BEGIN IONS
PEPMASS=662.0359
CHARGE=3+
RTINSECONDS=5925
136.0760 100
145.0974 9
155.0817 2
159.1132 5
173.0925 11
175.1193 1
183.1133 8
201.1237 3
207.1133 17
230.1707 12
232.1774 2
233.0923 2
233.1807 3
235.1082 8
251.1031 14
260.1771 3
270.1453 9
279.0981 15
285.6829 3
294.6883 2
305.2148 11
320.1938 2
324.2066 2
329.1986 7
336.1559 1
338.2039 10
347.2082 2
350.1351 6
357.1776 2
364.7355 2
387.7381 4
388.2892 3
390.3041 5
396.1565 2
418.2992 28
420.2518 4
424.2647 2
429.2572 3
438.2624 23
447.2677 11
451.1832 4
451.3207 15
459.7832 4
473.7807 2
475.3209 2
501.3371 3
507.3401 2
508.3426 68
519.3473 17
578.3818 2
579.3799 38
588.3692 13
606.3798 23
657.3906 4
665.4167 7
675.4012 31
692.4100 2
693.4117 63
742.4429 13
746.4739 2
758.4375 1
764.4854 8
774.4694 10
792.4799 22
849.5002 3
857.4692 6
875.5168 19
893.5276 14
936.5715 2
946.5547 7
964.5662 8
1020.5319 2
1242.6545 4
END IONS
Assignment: [+304.2071]-LTSSVTAYDYAGK[+304.2071], 99%
PTMs: a TMTpro tag on the N-terminus and a TMTpro tag on K13 | Explained intensity: 82% | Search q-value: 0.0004 | Stretches of unproven order: none
What each peak is:
Imm-Y	136.0760
int. TA-CO	145.0974
int. TA-H2O	155.0817
int. TA	173.0925
int. VT-H2O	183.1133
int. VT	201.1237
int. AY-CO	207.1133
int. AY	235.1082
int. YD-CO	251.1031
int. YD	279.0981
cleaved tag	305.2148
int. TAY	336.1559
int. AYD	350.1351
a1	390.3041
b1	418.2992
int. TAYD	451.1832
y1	451.3207
b2-H2O	501.3371
y2	508.3426
b2	519.3473
a3	578.3818
y3	579.3799
b3-H2O	588.3692
b3	606.3798
a4	665.4167
b4-H2O	675.4012
b4	693.4117
y4	742.4429
a5	764.4854
b5-H2O	774.4694
b5	792.4799
y5	857.4692
b6-H2O	875.5168
b6	893.5276
a7	936.5715
b7-H2O	946.5547
b7	964.5662
y6	1020.5319
b9	1242.6545

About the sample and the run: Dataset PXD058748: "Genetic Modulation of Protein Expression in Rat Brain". Sample: Rattus norvegicus. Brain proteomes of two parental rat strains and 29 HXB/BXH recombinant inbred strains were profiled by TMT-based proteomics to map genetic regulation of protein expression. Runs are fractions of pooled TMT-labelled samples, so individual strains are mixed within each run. Conditions of this sample: material: whole brain. For digestion, trypsin was used. MS2 spectra: HCD, acquired on Orbitrap Fusion.